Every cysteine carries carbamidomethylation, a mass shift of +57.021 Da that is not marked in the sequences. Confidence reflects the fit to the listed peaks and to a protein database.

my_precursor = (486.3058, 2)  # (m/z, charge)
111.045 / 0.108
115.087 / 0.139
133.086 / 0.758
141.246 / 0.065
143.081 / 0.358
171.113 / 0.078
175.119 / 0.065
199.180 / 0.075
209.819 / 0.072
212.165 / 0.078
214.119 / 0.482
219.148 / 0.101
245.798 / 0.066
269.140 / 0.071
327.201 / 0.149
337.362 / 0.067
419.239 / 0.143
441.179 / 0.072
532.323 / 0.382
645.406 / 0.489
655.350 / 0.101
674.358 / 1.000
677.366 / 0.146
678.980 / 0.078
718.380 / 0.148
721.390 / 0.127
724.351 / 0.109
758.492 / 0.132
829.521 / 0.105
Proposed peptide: [Carbamyl]-VAILIPFR (prob. 0.45); or [Carbamyl]-VAIIIPFR (prob. 0.45)
Mass alone cannot separate the I and L versions.
Observed mass: 970.597 Da
Annotated peaks, assuming the first: 175.119 y1 +R; 419.239 y3 +PF; 532.323 y4 +I; 645.406 y5 +L; 758.492 y6 +I; 829.521 y7 +A; 143.081 b1 +[Carbamyl]-V; 214.119 b2 +A; 327.201 b3 +I; 115.087 a1

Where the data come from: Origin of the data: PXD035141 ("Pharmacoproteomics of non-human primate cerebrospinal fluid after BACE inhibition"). Species of origin: Macaca mulatta. Sample conditions: material: cerebrospinal fluid. Cleaved with trypsin. These are HCD spectra acquired on Q Exactive.